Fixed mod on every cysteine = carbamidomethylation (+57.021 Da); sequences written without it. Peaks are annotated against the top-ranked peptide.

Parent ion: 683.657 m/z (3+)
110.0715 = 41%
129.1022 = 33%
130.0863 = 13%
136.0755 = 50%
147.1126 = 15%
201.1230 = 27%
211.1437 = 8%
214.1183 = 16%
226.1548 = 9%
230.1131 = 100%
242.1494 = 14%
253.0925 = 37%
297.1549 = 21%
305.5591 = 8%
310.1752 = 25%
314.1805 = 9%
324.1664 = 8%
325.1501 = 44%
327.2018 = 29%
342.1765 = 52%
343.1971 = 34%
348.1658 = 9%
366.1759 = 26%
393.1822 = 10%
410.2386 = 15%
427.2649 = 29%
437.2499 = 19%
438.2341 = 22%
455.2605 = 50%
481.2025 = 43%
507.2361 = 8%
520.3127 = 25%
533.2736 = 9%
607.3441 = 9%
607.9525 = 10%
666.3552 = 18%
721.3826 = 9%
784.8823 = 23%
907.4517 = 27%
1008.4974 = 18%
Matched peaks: {"Imm-Y": 136.08, "b4": 481.20, "Imm-H": 110.07, "y1-H2O": 129.10, "y8": 907.45, "a2": 201.12, "b3": 366.18, "y2": 310.18, "y4": 520.31, "y14²⁺": 784.88, "y9": 1008.50, "y1": 147.11, "y1-NH3": 130.09, "y5": 607.34, "y6": 721.38, "b3-H2O": 348.17}
Potential peptides:
1) DLHDPKDGYTGENSPLYK (confidence 99%)
PTMs: none
Theoretical neutral mass: 2047.9487 Da
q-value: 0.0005
Taxon: Mus musculus
Order taken from the database: D1-H3, P5-Y9, G11-E12, P15-L16

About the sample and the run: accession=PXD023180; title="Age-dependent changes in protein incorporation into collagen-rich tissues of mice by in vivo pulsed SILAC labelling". Species sampled: Mus musculus. Peptides were produced with trypsin as the protease. Fragmentation method: HCD.